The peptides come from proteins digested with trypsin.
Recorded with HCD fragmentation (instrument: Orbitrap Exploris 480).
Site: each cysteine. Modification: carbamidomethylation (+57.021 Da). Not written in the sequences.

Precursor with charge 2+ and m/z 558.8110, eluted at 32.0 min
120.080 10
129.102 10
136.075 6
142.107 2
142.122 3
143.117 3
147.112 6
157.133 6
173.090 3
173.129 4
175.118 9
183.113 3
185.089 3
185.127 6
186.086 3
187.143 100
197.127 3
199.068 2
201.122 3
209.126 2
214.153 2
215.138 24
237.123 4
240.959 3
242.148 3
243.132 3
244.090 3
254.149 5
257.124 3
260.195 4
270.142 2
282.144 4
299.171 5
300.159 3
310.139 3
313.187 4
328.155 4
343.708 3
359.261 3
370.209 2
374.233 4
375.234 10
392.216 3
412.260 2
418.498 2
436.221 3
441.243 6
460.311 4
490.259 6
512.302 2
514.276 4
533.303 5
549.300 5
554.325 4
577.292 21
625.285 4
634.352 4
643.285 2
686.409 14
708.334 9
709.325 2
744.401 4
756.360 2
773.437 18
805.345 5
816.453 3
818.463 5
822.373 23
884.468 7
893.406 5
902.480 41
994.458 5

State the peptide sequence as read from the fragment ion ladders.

Precursor m/z = 558.8110, charge = 2+, neutral mass = 1115.607 Da.

y series from the C-terminal end, starting value H2O + H+ (19.018):
y1 147.112: +128.094 = K
y2 260.195: +113.083 = L/I
y3 359.261: +99.066 = V
y4 460.311: +101.050 = T
y6 686.409: +226.098 = a gap, perhaps E + P
y7 773.437: +87.028 = S
y8 902.480: +129.043 = E
From the end of the y ladder to the whole peptide (MH+): 214.13 = a gap, perhaps L/I + T

Together the steps give (214.13 Da)ES(226.098 Da)TVLK, with each open stretch written as its mass. Mass does not tell L from I, so L stands for either.

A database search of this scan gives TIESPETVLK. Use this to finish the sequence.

TI accounts for the 214.13 gap (calc. 214.132).
PE accounts for the 226.098 gap (calc. 226.095).
Whole peptide: calculated 1115.607 Da, measured 1115.607.

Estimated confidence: 0.99
Ion assignments: 187.14 a2, 902.48 y8, 215.14 b2, 773.44 y7, 686.41 y6, 129.10 y1-H2O, 884.47 y8-H2O, 147.11 y1, 460.31 y4, 260.20 y2, 173.13 int TV-CO, 359.26 y3, 343.71 y6 2+, 201.12 int TV, 197.13 b2-H2O, 183.11 int TV-H2O, 243.13 int IE